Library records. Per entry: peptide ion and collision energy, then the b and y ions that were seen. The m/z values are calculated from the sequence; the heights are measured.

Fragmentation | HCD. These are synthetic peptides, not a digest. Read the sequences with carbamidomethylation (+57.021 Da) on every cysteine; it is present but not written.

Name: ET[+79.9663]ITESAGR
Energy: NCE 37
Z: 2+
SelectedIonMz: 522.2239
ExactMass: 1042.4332
mz: [175.119, 232.140, 303.178, 310.654, 311.064, 390.210, 519.252, 620.300, 733.384]
intensity: [8, 6, 11, 1, 2, 48, 40, 100, 12]
ion: ["y1", "y2", "y3", "y6(2+)", "b2", "y4", "y5", "y6", "y7"]

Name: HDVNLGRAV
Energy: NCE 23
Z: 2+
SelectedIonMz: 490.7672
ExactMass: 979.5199
mz: [118.086, 189.123, 253.093, 352.162, 396.709, 402.246, 515.330, 579.289, 629.373, 728.441, 843.468]
intensity: [13, 9, 88, 17, 12, 14, 14, 15, 35, 100, 87]
ion: ["y1", "y2", "b2", "b3", "b7(2+)", "y4", "y5", "b5", "y6", "y7", "y8"]

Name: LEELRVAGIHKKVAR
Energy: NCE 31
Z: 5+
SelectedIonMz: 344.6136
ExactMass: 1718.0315
mz: [175.119, 237.163, 243.134, 246.156, 246.829, 301.211, 303.531, 327.210, 345.224, 360.233, 369.740, 412.267, 426.282, 449.961, 454.793, 473.319, 490.312, 492.976, 539.846, 601.414, 738.473, 868.489]
intensity: [37, 1, 5, 24, 5, 12, 3, 4, 59, 4, 100, 33, 6, 40, 52, 99, 41, 15, 7, 69, 14, 2]
ion: ["y1", "y4(2+)", "b2", "y2", "y6(3+)", "y5(2+)", "y8(3+)", "y9(3+)", "y3", "y10(3+)", "y6(2+)", "y11(3+)", "y7(2+)", "y12(3+)", "y8(2+)", "y4", "y9(2+)", "y13(3+)", "y10(2+)", "y5", "y6", "b8"]

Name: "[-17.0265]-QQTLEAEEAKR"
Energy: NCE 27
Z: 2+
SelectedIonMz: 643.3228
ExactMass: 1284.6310
mz: [175.119, 240.098, 303.214, 341.146, 352.190, 374.251, 416.712, 454.230, 473.254, 503.294, 523.777, 583.272, 632.336, 654.309, 703.373, 783.352, 832.416, 945.500, 1046.548]
intensity: [16, 17, 7, 84, 3, 15, 9, 40, 20, 22, 32, 20, 40, 7, 100, 3, 87, 15, 8]
ion: ["y1", "b2", "y2", "b3", "y6(2+)", "y3", "y7(2+)", "b4", "y8(2+)", "y4", "y9(2+)", "b5", "y5", "b6", "y6", "b7", "y7", "y8", "y9"]

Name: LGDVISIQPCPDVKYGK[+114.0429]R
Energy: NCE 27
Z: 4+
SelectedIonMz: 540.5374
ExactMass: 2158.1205
mz: [286.140, 383.222, 385.208, 432.756, 445.228, 474.278, 498.292, 538.796, 585.324, 618.811, 637.342, 667.338, 698.408, 731.367, 765.437, 831.425, 864.505, 1076.585]
intensity: [5, 1, 7, 6, 11, 2, 6, 20, 11, 8, 5, 100, 2, 3, 3, 3, 3, 15]
ion: ["b3", "y5(2+)", "b4", "y6(2+)", "y10(3+)", "y3", "b5", "y8(2+)", "b6", "y9(2+)", "y4", "y10(2+)", "b7", "y11(2+)", "y5", "y13(2+)", "y6", "y8"]

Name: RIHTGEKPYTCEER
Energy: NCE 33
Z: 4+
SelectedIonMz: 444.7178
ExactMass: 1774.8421
mz: [175.119, 204.129, 254.653, 270.192, 283.164, 297.121, 304.162, 307.175, 347.645, 347.685, 395.212, 407.251, 411.733, 433.204, 460.259, 477.703, 541.750, 565.320, 593.235, 606.272, 634.782, 685.306, 694.282, 822.458, 857.346, 954.399, 1082.494]
intensity: [41, 41, 9, 41, 4, 9, 29, 4, 3, 8, 3, 58, 9, 58, 5, 11, 37, 3, 100, 4, 14, 9, 66, 7, 21, 77, 3]
ion: ["y1", "b3(2+)", "b4(2+)", "b2", "b5(2+)", "y4(2+)", "y2", "b8(3+)", "y5(2+)", "b6(2+)", "b10(3+)", "b3", "b7(2+)", "y3", "b8(2+)", "y7(2+)", "y8(2+)", "b5", "y4", "y9(2+)", "y10(2+)", "y11(2+)", "y5", "b7", "y6", "y7", "y8"]

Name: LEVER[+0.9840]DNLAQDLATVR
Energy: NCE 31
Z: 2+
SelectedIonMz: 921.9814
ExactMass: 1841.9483
mz: [175.119, 243.134, 274.187, 342.202, 375.235, 446.272, 471.245, 559.356, 628.330, 674.383, 686.863, 743.357, 751.384, 802.442, 857.400, 873.479, 970.484, 986.563, 1100.606, 1215.633, 1372.718, 1501.760, 1600.829]
intensity: [23, 87, 12, 26, 35, 33, 18, 32, 2, 34, 1, 3, 1, 47, 3, 100, 3, 24, 32, 63, 9, 4, 1]
ion: ["y1", "b2", "y2", "b3", "y3", "y4", "b4", "y5", "b5", "y6", "y12(2+)", "b6", "y13(2+)", "y7", "b7", "y8", "b8", "y9", "y10", "y11", "y12", "y13", "y14"]

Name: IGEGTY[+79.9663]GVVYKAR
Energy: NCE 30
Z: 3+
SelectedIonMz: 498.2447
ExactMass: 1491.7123
mz: [171.113, 175.119, 246.156, 269.161, 300.155, 318.695, 374.251, 396.740, 518.255, 537.314, 568.779, 597.289, 636.383, 661.811, 690.321, 735.451, 758.276, 792.473, 857.344, 1035.502, 1136.550, 1193.571]
intensity: [19, 10, 13, 5, 3, 5, 21, 4, 17, 50, 24, 92, 44, 9, 100, 7, 2, 26, 2, 14, 1, 4]
ion: ["b2", "y1", "y2", "y4(2+)", "b3", "y5(2+)", "y3", "y7(2+)", "y8(2+)", "y4", "y9(2+)", "y10(2+)", "y5", "y11(2+)", "y12(2+)", "y6", "b7", "y7", "b8", "y8", "y9", "y10"]

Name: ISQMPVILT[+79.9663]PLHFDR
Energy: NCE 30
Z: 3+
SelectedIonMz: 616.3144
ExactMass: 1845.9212
mz: [175.119, 201.123, 290.146, 329.182, 392.709, 437.214, 460.222, 539.758, 574.273, 596.300, 687.357, 694.360, 759.881, 784.410, 965.424, 1078.508, 1191.592, 1387.713]
intensity: [12, 14, 2, 35, 8, 9, 6, 5, 13, 24, 3, 100, 23, 53, 9, 18, 11, 8]
ion: ["y1", "b2", "y2", "b3", "y6(2+)", "y3", "b4", "y8(2+)", "y4", "y9(2+)", "y5", "y11(2+)", "y12(2+)", "y6", "y7", "y8", "y9", "y11"]

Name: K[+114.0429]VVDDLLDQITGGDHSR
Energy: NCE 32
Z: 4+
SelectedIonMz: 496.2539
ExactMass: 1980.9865
mz: [175.119, 200.109, 262.151, 286.133, 314.644, 342.214, 365.167, 399.210, 421.709, 441.282, 485.739, 514.237, 543.252, 556.309, 571.258, 599.794, 628.280, 671.336, 729.327, 784.420, 842.411, 897.504, 1012.531]
intensity: [6, 2, 5, 4, 14, 13, 40, 24, 19, 9, 6, 4, 17, 5, 11, 5, 56, 48, 100, 74, 31, 5, 2]
ion: ["y1", "y3(2+)", "y2", "y5(2+)", "y6(2+)", "b2", "y7(2+)", "y3", "y8(2+)", "b3", "y9(2+)", "y4", "y10(2+)", "b4", "y5", "y11(2+)", "y6", "b5", "y7", "b6", "y8", "b7", "b8"]

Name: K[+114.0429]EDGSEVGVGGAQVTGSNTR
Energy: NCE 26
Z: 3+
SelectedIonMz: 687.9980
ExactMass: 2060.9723
mz: [175.119, 276.167, 318.159, 367.693, 372.188, 390.210, 430.193, 431.723, 458.704, 467.241, 477.242, 487.215, 495.752, 508.238, 524.263, 534.263, 536.749, 544.236, 565.260, 573.797, 600.778, 602.307, 631.268, 635.311, 651.842, 664.807, 714.342, 716.363, 734.379, 760.311, 764.866, 859.379, 862.438, 916.401, 933.475, 990.496, 1015.469, 1047.518, 1072.491, 1129.512, 1146.586, 1200.549, 1203.608, 1328.608]
intensity: [1, 2, 4, 3, 3, 3, 2, 5, 9, 2, 7, 4, 2, 5, 7, 39, 6, 1, 10, 5, 8, 7, 2, 100, 3, 21, 14, 2, 47, 11, 5, 18, 32, 35, 6, 11, 26, 31, 9, 7, 1, 11, 2, 5]
ion: ["y1", "y2", "y6(2+)", "y7(2+)", "b2", "y3", "b7(2+)", "y8(2+)", "b8(2+)", "y9(2+)", "y4", "b3", "y10(2+)", "b9(2+)", "y11(2+)", "y5", "b10(2+)", "b4", "b11(2+)", "y12(2+)", "b12(2+)", "y13(2+)", "b5", "y6", "y14(2+)", "b13(2+)", "b14(2+)", "y15(2+)", "y7", "b6", "b15(2+)", "b7", "y8", "b8", "y9", "y10", "b9", "y11", "b10", "b11", "y12", "b12", "y13", "b13"]